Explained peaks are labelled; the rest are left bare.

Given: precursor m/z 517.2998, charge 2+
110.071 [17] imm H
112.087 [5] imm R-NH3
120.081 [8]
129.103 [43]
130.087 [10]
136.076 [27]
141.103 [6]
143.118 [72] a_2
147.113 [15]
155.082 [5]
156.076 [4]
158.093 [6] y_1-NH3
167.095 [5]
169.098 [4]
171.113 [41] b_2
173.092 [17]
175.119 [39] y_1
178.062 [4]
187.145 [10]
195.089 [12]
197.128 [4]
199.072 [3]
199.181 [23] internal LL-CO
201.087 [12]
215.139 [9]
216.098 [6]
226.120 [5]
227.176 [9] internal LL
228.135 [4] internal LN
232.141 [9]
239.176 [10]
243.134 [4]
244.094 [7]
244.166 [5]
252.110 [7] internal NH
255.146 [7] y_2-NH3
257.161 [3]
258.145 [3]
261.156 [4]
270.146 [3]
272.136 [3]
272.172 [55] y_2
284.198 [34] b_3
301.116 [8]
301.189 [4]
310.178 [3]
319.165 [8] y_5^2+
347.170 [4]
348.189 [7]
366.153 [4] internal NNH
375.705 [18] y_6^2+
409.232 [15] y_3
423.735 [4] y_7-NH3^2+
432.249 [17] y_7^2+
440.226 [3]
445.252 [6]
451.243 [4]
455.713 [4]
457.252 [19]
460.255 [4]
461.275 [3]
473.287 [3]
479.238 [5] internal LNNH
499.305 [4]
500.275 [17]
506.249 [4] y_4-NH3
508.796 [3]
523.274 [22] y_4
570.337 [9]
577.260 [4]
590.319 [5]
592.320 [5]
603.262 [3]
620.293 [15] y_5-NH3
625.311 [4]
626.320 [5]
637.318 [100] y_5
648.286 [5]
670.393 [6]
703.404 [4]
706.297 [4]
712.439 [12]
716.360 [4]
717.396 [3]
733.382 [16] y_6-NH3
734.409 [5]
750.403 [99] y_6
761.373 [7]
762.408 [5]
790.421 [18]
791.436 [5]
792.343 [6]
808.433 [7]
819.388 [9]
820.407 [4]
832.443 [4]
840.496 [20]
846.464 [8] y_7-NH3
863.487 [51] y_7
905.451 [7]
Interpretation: GLLLNNHPR
Conf.: 0.99
Theoretical neutral mass: 1032.5829 Da; Mass error: +2.1 ppm; Matched intensity: 57%; Bonds covered: 7 of 8
Likely interfering peptide: AEELEISNK (2+), giving y_1 147.11, b_2 201.09, y_2 261.16, y_3 348.19, y_4 461.28, y_5 590.32, y_6 703.40, y_7 832.44

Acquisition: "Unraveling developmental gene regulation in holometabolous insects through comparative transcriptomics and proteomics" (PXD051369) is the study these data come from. Sample from Bombyx mori. Conditions of this sample: material: whole animal; time: pupa, day 3 post-pupation; stage: pupa. The protease here was trypsin. Instrument used: Orbitrap Exploris 480. Fragmentation used: HCD.